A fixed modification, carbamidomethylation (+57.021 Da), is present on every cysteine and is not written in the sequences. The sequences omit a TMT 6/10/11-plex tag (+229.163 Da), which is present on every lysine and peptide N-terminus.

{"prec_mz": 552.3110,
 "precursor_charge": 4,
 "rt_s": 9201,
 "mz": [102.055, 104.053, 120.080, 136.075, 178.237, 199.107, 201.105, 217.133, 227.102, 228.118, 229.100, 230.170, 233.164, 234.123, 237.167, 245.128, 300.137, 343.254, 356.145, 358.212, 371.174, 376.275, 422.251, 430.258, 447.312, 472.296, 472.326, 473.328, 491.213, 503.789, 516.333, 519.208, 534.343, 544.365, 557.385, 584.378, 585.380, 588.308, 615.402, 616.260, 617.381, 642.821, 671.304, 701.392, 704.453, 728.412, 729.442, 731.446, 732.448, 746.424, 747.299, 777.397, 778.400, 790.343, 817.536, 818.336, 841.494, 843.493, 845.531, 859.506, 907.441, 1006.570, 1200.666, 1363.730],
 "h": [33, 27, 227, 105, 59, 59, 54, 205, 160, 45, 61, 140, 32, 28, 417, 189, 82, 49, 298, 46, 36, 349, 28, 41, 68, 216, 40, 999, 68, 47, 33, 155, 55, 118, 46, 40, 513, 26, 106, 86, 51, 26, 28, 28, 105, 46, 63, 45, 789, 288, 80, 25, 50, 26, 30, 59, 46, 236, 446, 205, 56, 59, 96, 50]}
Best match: LELFLPEEYPMAAPK
Estimated probability: 99%
Calculated monoisotopic mass: 2205.2161 Da | Matched intensity: 75% | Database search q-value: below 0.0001 | Protein: Ubiquitin conjugating enzyme E2 N (UBE2N, A0ABI7ZMK5)
Ion assignments:
ion	m/z
y2	473.328
b4	732.448
b3	585.380
b5	845.531
y2++	237.167
y1	376.275
internal-PEE	356.145
y6	843.493
imm F	120.080
b2	472.296
internal-PE	227.102
internal-PEEY	519.208
whole tag	230.170
y3	544.365
y4	615.402
a4	704.453
imm Y	136.075
b8	1200.666
internal-PEEYP	616.260
internal-PMA	300.137
internal-PEEYPM	747.299
internal-PM	229.100
internal-PE-CO	199.107
internal-PM-CO	201.105
b9	1363.730
b1	343.254
internal-FLP	358.212
a3	557.385
internal-PMAA	371.174
imm E	102.055
a5	817.536
y6++	422.251
imm M	104.053

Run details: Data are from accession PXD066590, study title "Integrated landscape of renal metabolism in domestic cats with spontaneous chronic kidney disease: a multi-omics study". Sampled organism(s): Felis catus. Conditions of this sample: material: kidney cortex. The peptides come from proteins digested with trypsin. The mass spectrometer was Orbitrap Fusion Lumos.